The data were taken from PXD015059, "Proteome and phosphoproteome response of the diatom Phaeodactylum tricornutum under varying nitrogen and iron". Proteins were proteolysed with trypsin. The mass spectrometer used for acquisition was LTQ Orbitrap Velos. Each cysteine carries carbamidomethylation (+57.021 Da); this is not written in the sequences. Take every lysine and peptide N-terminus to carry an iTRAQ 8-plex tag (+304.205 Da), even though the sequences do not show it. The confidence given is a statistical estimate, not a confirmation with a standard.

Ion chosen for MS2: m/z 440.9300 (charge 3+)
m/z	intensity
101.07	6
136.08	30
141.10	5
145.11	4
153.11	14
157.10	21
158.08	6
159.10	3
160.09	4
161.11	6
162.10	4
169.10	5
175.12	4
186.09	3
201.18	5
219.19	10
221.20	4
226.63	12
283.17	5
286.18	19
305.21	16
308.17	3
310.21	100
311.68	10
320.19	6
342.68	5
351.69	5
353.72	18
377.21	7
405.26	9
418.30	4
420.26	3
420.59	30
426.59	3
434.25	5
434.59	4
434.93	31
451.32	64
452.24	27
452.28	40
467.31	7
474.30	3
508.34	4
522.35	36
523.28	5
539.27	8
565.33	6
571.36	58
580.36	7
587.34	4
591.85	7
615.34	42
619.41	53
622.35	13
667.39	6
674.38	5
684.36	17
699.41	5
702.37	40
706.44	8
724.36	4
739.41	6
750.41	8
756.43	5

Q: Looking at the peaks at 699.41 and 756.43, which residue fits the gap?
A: A gap of 57.02 fits glycine (G), residue mass 57.02.

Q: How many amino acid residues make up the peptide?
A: 9 residues long.

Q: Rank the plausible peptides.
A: M(+15.99)LGQPSLVR (strong, 90%)

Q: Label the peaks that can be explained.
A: 101.07 -> imm(Q), 175.12 -> y1, 286.18 -> y5++, 305.21 -> cleaved tag, 434.93 -> parent-H2O+++, 474.30 -> y4, 565.33 -> b2, 571.36 -> y5, 622.35 -> b3, 699.41 -> y6, 739.41 -> y7-NH3, 750.41 -> b4, 756.43 -> y7

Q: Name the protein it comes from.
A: Uncharacterized protein (PTTT1_LOCUS4506, A0A8J9SYH9), residues 209 to 217.